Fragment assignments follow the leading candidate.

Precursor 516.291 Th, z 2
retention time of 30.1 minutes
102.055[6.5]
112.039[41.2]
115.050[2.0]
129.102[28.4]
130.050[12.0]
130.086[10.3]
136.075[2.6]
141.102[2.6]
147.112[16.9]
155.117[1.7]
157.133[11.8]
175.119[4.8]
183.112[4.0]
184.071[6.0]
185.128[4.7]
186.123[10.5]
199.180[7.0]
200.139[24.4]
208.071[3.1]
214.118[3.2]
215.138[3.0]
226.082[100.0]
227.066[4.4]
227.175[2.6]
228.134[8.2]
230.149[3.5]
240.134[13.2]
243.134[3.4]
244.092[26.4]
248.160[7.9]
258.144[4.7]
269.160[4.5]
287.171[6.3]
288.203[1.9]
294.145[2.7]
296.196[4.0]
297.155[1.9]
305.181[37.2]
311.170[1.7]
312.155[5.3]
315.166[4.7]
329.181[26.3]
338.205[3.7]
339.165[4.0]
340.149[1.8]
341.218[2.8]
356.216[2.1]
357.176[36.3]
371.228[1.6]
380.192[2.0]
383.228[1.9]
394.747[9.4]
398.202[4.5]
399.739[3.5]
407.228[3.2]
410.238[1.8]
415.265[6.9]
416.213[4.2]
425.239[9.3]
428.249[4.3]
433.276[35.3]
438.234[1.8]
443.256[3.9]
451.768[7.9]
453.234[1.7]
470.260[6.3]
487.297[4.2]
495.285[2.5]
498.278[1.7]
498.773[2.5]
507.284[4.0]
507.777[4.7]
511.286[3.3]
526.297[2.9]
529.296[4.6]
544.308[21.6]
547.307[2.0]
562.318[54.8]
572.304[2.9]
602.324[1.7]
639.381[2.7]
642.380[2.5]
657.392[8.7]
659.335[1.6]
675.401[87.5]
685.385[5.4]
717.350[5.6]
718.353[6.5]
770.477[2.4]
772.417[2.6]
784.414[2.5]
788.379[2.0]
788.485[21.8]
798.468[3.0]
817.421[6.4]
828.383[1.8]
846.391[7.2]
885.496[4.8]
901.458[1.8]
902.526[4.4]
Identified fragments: 147.112 y(1) +K | 248.160 y(2) +T | 305.181 y(3) +G | 433.276 y(4) +K | 562.318 y(5) +E | 675.401 y(6) +I | 338.205 y(6) 2+ | 788.485 y(7) +L | 394.747 y(7) 2+ | 902.526 y(8) +N | 451.768 y(8) 2+ | 130.050 b(1) +[Acetyl]-S | 244.092 b(2) +N | 357.176 b(3) +L | 470.260 b(4) +I | 784.414 b(7) +EKG | 129.102 y(1)-H2O | 130.086 y(1)-NH3 | 230.149 y(2)-H2O | 287.171 y(3)-H2O | 415.265 y(4)-H2O | 544.308 y(5)-H2O | 657.392 y(6)-H2O | 770.477 y(7)-H2O | 885.496 y(8)-NH3 | 443.256 y(8)-NH3 2+ | 226.082 b(2)-H2O | 227.066 b(2)-NH3 | 339.165 b(3)-H2O | 340.149 b(3)-NH3 | 453.234 b(4)-NH3 | 102.055 a(1) | 329.181 a(3) | 507.284 p-H2O 2+ | 507.777 p-NH3 2+ | 186.123 KG internal | 199.180 LI-CO internal | 200.139 NL-CO internal | 215.138 IE-CO internal | 227.175 LI internal | 228.134 NL internal | 240.134 EK-H2O internal | 243.134 IE internal | 258.144 EK internal | 297.155 EKG-H2O internal | 315.166 EKG internal | 341.218 NLI internal | 356.216 LIE internal | 371.228 IEK internal | 416.213 EKGT internal | 428.249 IEKG internal
Proposed peptide: [Acetyl]-SNLIEKGTK
Certainty: 99%
Runners-up: none found
Mods: acetylation on the N-terminus
Bond coverage: 8 of 8
From protein: Fumarylacetoacetase-like C-terminal domain-containing protein (BVRB_7g177710, A0A0J8B7I9)
Protein positions: 2-10
Species: Beta vulgaris
Order not fixed by the main ion series: none

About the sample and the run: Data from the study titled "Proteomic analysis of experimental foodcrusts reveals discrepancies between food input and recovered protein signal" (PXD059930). The proteins had been digested by trypsin. Mass spectrometer: Orbitrap Fusion. Fragmentation method: HCD.